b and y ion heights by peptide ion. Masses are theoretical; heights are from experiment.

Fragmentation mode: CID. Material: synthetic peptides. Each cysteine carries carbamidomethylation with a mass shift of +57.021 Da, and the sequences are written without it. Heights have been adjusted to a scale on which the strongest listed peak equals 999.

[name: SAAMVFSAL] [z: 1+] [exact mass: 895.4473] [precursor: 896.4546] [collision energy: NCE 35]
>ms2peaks
{361.154, 20} b4
{437.239, 40} y4
{460.222, 150} b5
{536.308, 80} y5
{607.291, 280} b6
{667.348, 40} y6
{694.323, 240} b7
{738.385, 30} y7
{765.360, 999} b8
$$$$

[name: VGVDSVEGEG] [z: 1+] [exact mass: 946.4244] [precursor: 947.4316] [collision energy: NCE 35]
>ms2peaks
{371.193, 80} b4
{391.146, 30} y4
{458.225, 70} b5
{490.214, 40} y5
{557.293, 190} b6
{577.246, 70} y6
{686.336, 400} b7
{692.273, 40} y7
{743.357, 180} b8
{791.342, 60} y8
{848.363, 20} y9
{872.400, 999} b9
$$$$

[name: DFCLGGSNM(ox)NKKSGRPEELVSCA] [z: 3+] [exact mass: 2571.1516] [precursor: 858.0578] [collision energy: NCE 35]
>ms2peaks
{250.086, 30} y2
{263.103, 10} b2
{337.118, 90} y3
{423.133, 190} b3
{436.186, 20} y4
{536.217, 30} b4
{549.270, 20} y5
{593.239, 20} b5
{620.758, 10} b11++
{666.832, 30} y12++
{678.313, 20} y6
{728.321, 20} b13++
{730.880, 10} y13++
{737.292, 30} b7
{756.832, 40} b14++
{787.901, 30} y14++
{807.355, 60} y7
{834.883, 100} b15++
{904.408, 30} y8
{918.441, 40} y16++
{947.930, 70} b17++
{961.957, 60} y17++
{990.467, 190} y18++
{998.371, 20} b9
{1012.452, 60} b18++
{1018.978, 909} y19++
{1060.509, 50} y9
{1068.994, 200} b19++
{1075.520, 420} y20++
{1112.414, 20} b10
{1117.531, 20} y10
{1118.528, 999} b20++
{1155.535, 200} y21++
{1162.044, 400} b21++
{1204.563, 30} y11
$$$$

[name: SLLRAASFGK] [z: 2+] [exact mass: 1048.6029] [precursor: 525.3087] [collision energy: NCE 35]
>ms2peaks
{201.123, 180} b2
{204.134, 250} y2
{271.176, 10} b5++
{314.207, 60} b3
{351.203, 220} y3
{368.709, 30} y7++
{423.745, 10} b8++
{425.251, 480} y8++
{438.235, 500} y4
{470.309, 150} b4
{481.793, 70} y9++
{509.272, 619} y5
{541.346, 60} b5
{580.309, 669} y6
{612.383, 480} b6
{699.415, 430} b7
{736.410, 320} y7
{846.483, 899} b8
{849.494, 410} y8
{903.505, 999} b9
$$$$

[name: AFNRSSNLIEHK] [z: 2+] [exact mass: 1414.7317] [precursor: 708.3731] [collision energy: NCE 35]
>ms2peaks
{284.172, 120} y2
{377.216, 20} y6++
{413.214, 60} y3
{445.728, 10} b8++
{489.257, 40} b4
{502.270, 20} b9++
{526.298, 60} y4
{566.791, 20} b10++
{576.289, 20} b5
{599.320, 30} y10++
{635.320, 290} b11++
{639.382, 20} y5
{663.321, 290} b6
{672.855, 20} y11++
{753.425, 60} y6
{777.364, 50} b7
{840.457, 20} y7
{890.448, 160} b8
{927.489, 40} y8
{1003.532, 490} b9
{1132.575, 999} b10
{1269.633, 120} b11
$$$$

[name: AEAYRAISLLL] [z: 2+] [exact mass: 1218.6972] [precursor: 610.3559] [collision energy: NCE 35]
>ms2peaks
{201.087, 30} b2
{245.186, 160} y2
{358.270, 20} y3
{431.725, 10} b8++
{445.302, 350} y4
{474.797, 80} y8++
{488.267, 500} b9++
{510.316, 30} y9++
{544.809, 999} b10++
{558.386, 10} y5
{574.837, 20} y10++
{591.289, 40} b5
{662.326, 20} b6
{775.410, 410} b7
{785.524, 10} y7
{862.442, 100} b8
{948.588, 20} y8
{975.526, 609} b9
{1019.625, 30} y9
{1088.610, 70} b10
$$$$

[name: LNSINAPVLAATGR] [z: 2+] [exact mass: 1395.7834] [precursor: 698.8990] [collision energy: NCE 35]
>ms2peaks
{228.134, 50} b2
{232.140, 20} y2
{315.166, 70} b3
{333.188, 50} y3
{392.737, 60} y8++
{404.225, 120} y4
{428.250, 50} b4
{475.262, 120} y5
{542.293, 80} b5
{585.336, 90} y12++
{588.346, 110} y6
{613.330, 140} b6
{642.357, 40} y13++
{687.415, 20} y7
{784.468, 999} y8
{809.452, 40} b8
{855.505, 290} y9
{922.536, 40} b9
{969.548, 709} y10
{993.573, 40} b10
{1064.610, 40} b11
{1082.632, 110} y11
{1165.658, 20} b12
{1169.664, 150} y12
{1222.679, 30} b13
$$$$

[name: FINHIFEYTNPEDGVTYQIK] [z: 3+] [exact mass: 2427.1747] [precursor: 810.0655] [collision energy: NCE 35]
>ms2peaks
{256.634, 20} b4++
{260.197, 20} y2
{276.163, 10} y4++
{326.687, 10} y5++
{375.203, 10} b3
{376.221, 20} y6++
{386.711, 20} b6++
{388.255, 120} y3
{512.262, 50} b4
{532.764, 50} b8++
{551.319, 300} y4
{575.293, 999} y10++
{583.287, 150} b9++
{625.346, 40} b5
{632.314, 270} y11++
{640.309, 340} b10++
{652.366, 490} y5
{682.838, 100} y12++
{688.835, 40} b11++
{751.435, 160} y6
{753.357, 200} b12++
{764.370, 60} y13++
{772.414, 130} b6
{828.891, 20} y14++
{839.381, 90} b14++
{888.915, 210} b15++
{901.457, 130} b7
{902.425, 100} y15++
{923.483, 470} y8
{939.439, 40} b16++
{958.967, 20} y16++
{1020.971, 90} b17++
{1027.497, 20} y17++
{1052.526, 80} y9
{1064.520, 120} b8
{1085.000, 160} b18++
{1141.542, 270} b19++
{1149.579, 609} y10
{1165.568, 140} b9
{1263.622, 120} y11
{1279.611, 430} b10
{1364.669, 50} y12
$$$$

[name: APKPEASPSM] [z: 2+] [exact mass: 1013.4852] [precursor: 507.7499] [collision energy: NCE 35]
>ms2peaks
{150.058, 50} y1
{169.097, 30} b2
{237.090, 70} y2
{297.192, 150} b3
{297.666, 40} b6++
{334.143, 789} y3
{341.182, 20} b7++
{389.708, 140} b8++
{394.245, 10} b4
{421.175, 250} y4
{423.705, 130} y8++
{433.224, 310} b9++
{472.231, 270} y9++
{492.212, 50} y5
{523.287, 70} b5
{594.325, 260} b6
{681.357, 999} b7
{718.308, 320} y7
{778.409, 20} b8
{846.403, 100} y8
{865.441, 210} b9
$$$$